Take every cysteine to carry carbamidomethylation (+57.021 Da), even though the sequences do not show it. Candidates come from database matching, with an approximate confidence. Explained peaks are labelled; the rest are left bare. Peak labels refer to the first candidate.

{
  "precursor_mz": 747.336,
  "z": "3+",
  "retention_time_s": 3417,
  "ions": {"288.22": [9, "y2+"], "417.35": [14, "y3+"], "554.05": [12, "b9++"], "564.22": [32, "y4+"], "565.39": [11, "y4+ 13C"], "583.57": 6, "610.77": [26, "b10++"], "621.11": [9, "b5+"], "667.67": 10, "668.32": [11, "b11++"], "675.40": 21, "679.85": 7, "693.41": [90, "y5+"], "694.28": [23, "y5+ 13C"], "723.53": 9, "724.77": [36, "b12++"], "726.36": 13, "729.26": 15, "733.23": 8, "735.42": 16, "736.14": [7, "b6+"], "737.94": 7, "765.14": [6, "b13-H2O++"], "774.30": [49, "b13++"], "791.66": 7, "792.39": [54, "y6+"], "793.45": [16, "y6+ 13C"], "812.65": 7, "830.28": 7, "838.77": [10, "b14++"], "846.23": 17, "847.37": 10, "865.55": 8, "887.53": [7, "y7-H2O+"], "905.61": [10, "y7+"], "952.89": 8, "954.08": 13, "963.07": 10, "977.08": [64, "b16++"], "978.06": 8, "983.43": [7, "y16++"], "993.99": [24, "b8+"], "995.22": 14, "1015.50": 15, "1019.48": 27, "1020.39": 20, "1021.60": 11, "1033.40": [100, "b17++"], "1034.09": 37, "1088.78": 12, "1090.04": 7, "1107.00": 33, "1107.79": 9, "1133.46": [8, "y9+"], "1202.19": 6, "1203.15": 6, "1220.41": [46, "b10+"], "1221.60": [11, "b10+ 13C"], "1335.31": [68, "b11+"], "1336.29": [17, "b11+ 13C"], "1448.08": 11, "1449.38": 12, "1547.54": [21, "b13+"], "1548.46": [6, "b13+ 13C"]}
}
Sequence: CDMVDDEELLDLVEM[Oxidation]EIR [firm, 99%]
Modified residues: oxidation on M15 | Formula: C91H150N22O37S3 | Theoretical neutral mass: 2238.9694 Da | Intensity explained: 65% | Backbone bonds with an ion: 13 of 17 | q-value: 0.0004 | From protein: Elongation factor Tu (tuf, A0A136WDQ3) | Position in protein: 139-156 | Organism: Anaerotignum neopropionicum | Measured neutral mass: 2238.986 Da

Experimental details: The study covers Acetobacterium wieringae and Anaerotignum neopropionicum DSM 3847. Sample details: strain: Acetobacterium wieringae strain JM + Anaerotignum neopropionicum DSM 3847; material: cell pellet; treatment: carbon monoxide with 20 mM acetate; medium: basal medium with 1 mM formate, 0.1 g/L yeast extract, 20 mM acetate, CO/N2/CO2 (50:30:20) headspace; time: day 15; extract: SDS lysate, in-gel trypsin digest; fraction: gel slice 2. Proteolysis: trypsin. Mass spectrometer LTQ Orbitrap, fragmentation CID. Fragments were measured at unit resolution, so match them within 0.5 m/z.